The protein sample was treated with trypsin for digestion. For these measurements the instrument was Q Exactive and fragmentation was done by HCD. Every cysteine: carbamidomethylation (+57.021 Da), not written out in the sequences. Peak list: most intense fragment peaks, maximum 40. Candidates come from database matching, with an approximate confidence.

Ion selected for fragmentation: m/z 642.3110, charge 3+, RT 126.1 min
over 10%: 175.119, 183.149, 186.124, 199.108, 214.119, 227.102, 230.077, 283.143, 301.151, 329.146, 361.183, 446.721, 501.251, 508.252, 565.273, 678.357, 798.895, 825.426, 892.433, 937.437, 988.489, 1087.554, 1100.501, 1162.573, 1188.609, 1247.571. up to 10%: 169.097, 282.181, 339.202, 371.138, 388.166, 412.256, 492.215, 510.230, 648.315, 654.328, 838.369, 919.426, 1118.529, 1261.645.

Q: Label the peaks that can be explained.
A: {"175.119": "y1", "361.183": "y3", "508.252": "y4", "565.273": "y5", "283.143": "y5²⁺", "678.357": "y6", "825.426": "y7", "988.489": "y8", "1087.554": "y9", "1188.609": "y10", "798.895": "y14²⁺", "230.077": "b3", "329.146": "b4", "838.369": "b9", "937.437": "b10", "1100.501": "b11", "1247.571": "b12", "654.328": "y11-H2O²⁺", "919.426": "b10-H2O", "301.151": "a4"}

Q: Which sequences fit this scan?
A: GGDVVGDHTVYFLGFGER [secure, 99%]